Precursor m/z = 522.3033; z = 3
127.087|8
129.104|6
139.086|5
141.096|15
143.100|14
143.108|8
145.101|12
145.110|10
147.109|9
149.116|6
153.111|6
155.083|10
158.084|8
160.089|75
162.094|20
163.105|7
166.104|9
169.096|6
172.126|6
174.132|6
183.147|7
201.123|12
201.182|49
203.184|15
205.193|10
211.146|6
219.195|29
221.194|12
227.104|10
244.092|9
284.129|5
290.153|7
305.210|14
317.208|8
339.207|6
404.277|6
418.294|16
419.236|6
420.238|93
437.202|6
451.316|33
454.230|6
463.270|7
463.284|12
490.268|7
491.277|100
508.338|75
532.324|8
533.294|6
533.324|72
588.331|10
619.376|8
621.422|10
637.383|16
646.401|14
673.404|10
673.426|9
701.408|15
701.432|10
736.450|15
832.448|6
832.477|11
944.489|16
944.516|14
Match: [+304.2054]-DAPLQDIGK[+304.2054] (prob. 0.90)
Formula: C55[13C]14H117N17[15N]2O21
Explained intensity: 38%
Cleavages seen: 8 of 8
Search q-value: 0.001
Source protein: RNA-binding protein NOB1 (Nob1, Q8BW10)
Location: 17-25
Peak annotations: cleaved tag at 305.21 | b(1) at 420.24 | y(1) at 451.32 | int PLQD at 454.23 | a(2) at 463.28 | b(2) at 491.28 | y(2) at 508.34 | b(3) at 588.33 | y(3) at 621.42 | b(4) at 701.41 | y(4) at 736.45 | b(6) at 944.49

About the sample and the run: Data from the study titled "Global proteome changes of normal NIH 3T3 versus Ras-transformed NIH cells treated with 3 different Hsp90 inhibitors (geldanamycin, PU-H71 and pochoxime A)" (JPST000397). Sample source (organism): Mus musculus. Conditions of this sample: material: cultured fibroblast cells; time: 24 h treatment; medium: DMEM with 10% fetal bovine serum; mixed in run: normal NIH-3T3 and Ras-transformed NIH-3T3 cells treated with vehicle (DMSO), geldanamycin, PU-H71 or pochoxime A. The proteins were cleaved with trypsin. For these measurements the instrument was TripleTOF 5600.